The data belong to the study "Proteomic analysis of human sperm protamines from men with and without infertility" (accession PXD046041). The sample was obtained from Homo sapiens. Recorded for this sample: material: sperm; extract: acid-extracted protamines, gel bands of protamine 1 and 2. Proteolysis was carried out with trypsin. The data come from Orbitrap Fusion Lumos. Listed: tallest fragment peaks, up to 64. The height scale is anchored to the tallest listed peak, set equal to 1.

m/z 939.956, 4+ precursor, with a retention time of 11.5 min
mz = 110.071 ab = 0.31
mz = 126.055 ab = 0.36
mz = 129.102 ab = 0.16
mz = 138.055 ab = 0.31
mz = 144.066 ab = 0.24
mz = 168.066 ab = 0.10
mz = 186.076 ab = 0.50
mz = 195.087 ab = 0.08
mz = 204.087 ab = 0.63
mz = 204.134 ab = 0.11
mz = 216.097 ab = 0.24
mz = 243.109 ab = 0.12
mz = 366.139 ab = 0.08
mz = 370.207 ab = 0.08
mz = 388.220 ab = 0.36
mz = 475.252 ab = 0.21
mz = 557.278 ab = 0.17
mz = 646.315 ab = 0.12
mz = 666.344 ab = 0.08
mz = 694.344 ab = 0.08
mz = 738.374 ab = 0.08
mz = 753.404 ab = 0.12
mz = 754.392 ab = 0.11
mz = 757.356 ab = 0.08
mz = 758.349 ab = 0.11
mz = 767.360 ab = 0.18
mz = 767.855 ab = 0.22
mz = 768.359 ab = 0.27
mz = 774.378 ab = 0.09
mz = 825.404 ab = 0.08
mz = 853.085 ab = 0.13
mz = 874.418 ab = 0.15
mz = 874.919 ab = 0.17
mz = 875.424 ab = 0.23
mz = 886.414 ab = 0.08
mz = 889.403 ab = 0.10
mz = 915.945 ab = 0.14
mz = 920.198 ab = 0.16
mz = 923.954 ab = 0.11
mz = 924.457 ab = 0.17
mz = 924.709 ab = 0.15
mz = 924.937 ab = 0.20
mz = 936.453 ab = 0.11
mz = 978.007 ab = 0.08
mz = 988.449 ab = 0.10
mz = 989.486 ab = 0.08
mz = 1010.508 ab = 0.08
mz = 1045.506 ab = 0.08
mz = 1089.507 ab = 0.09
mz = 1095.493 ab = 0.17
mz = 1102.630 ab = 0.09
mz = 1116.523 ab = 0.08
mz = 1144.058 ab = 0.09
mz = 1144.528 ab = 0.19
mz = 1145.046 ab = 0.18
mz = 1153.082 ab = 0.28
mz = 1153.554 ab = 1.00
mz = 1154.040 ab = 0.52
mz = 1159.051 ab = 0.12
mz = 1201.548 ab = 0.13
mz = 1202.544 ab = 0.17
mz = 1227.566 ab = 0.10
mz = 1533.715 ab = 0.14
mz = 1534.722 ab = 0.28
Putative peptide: SKGHFHM[+15.9949]IVIHHKGGQAHHGTQNPSQDQGNSPSGK
How sure: 90%
Close rivals: none
Mods: oxidation on M7; Calculated monoisotopic mass: 3755.7836 Da; Explained intensity: 25%; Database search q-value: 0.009
Peak annotations:
110.071,immonium H
129.102,y1-H2O
204.134,y2
243.109,internal GGQ
370.207,y4-H2O
388.220,y4
475.252,y5
557.278,b5
646.315,y7
666.344,a6
694.344,b6
738.374,b20 3+
757.356,y8-NH3
774.378,y8
889.403,y9
923.954,parent-CH4SO 4+
936.453,b8-H2O
1116.523,y31 3+
1159.051,y23 2+
1201.548,y12
1202.544,y12 iso1
1227.566,y24 2+